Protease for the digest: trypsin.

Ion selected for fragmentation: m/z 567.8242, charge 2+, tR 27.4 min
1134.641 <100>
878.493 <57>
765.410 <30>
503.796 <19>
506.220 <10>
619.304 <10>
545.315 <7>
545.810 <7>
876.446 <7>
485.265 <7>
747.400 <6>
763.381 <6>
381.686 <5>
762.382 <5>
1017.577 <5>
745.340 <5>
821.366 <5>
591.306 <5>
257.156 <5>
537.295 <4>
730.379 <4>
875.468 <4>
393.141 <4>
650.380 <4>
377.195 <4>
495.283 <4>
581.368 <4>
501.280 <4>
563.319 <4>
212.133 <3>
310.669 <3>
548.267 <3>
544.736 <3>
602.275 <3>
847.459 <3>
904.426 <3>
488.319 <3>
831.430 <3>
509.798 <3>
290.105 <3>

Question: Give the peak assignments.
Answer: {"y5": 650.380, "y6": 765.410, "y7": 878.493, "y8^2": 503.796, "b2": 257.156, "b4": 485.265, "b6": 762.382, "b6^2": 381.686, "b7": 875.468, "y6-H2O": 747.400, "y8-NH3^2": 495.283, "b6-NH3": 745.340, "a7": 847.459, "precursor": 1134.641, "IDYN internal": 506.220}

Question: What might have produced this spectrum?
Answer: [Carbamidomethyl]-AKIDYNLLK
Estimated probability: 0.85
Lower-ranked matches: other [0.15]

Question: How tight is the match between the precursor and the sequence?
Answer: The mass error is -9.3 ppm, as the calculated m/z is 567.8295.

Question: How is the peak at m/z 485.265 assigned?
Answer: The peak at m/z 485.265 is b4: the first 4 residues (AKID), charge 1+.

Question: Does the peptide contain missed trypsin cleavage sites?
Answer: Cleavage did not occur after K2; the total is 1.

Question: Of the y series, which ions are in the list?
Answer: y5, y6, y7 and y8.